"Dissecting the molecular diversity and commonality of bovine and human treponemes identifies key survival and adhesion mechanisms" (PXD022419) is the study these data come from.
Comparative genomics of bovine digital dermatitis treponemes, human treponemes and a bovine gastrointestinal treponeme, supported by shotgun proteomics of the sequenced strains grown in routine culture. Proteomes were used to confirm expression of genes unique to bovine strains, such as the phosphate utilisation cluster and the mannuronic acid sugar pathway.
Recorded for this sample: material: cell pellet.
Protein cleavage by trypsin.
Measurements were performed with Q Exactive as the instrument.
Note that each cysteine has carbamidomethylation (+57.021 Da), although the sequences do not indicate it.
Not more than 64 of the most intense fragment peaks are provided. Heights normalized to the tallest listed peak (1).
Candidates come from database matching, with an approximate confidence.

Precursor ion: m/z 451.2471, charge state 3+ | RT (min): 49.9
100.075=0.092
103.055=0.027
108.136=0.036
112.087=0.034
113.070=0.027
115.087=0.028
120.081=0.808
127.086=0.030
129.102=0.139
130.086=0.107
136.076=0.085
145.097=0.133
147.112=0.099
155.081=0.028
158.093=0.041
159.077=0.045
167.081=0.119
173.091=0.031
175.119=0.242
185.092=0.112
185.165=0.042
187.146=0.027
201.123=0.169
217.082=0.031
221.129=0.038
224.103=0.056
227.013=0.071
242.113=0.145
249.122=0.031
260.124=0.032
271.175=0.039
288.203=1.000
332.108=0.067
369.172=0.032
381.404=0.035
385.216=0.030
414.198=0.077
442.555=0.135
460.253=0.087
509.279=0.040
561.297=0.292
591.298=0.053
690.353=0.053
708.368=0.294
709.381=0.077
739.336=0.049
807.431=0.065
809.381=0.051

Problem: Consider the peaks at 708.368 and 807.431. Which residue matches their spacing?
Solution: The distance between the peaks is 99.063, which fits the residue mass of valine (V), 99.068.

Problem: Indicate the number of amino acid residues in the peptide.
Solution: 13 residues long.

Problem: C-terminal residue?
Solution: Arginine (R).

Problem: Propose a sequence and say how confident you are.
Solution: ATGTTIVFTGDIR, probability 99%

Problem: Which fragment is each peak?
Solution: 112.087: R-NH3 immonium; 120.081: F immonium; 145.097: a2; 155.081: b2-H2O; 158.093: y1-NH3; 159.077: internal TG; 173.091: b2; 175.119: y1; 221.129: internal FT-CO; 242.113: internal TGT-H2O; 249.122: internal FT; 260.124: internal TGT; 271.175: y2-NH3; 288.203: y2; 385.216: y3-H2O; 414.198: b5-H2O; 460.253: y4; 561.297: y5; 690.353: y6-H2O; 708.368: y6; 807.431: y7

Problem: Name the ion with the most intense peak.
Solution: At m/z 288.203: y2, corresponding to the last 2 residues (IR), charge 1+.